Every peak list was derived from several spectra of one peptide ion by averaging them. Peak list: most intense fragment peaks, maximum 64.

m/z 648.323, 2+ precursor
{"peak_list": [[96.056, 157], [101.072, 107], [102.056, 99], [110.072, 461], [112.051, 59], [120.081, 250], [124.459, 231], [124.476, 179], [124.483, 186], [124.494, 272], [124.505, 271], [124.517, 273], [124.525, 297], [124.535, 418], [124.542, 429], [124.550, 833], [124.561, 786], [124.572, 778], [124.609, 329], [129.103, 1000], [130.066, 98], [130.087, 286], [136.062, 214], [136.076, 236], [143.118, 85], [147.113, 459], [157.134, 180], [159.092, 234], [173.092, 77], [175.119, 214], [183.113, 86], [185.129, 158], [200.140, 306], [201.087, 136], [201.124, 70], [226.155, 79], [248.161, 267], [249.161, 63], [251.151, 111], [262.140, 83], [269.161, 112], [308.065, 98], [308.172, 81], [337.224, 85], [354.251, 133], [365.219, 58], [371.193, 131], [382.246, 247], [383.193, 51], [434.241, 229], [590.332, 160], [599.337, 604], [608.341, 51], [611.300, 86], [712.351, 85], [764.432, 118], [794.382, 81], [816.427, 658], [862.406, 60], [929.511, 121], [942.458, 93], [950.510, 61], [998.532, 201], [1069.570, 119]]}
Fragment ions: y1 (147.113) | y2 (248.161) | y3 (434.241) | y5 (590.332) | y7 (816.427) | y8 (929.511) | b2 (200.140) | b8 (862.406) | y1-H2O (129.103) | y1-NH3 (130.087) | y9-H3PO4 (998.532) | y10-H3PO4 (1069.570) | b2-NH3 (183.113) | b3-H3PO4 (269.161) | b4-H3PO4 (382.246) | b6-H3PO4 (608.341) | b8-H3PO4 (764.432) | b9-H3PO4 (950.510) | precursor-H3PO4^2+ (599.337) | internal PEGV (383.193) | E immonium (102.056) | W immonium (159.092) | y2 M+1 (249.161)
Match: KAS(ph)IPEGVWTK, probability 0.99
Chemical formula: C56H91N14O19P | Calculated mass: 1294.6323 Da | Intensity explained: 38% | Cleavages seen: 7 of 10 | Protein's organism: Escherichia coli | Order taken from the database: K1-A2, P5-E6, G7-V8

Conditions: The sample material stems from Escherichia coli. Fragmentation | HCD.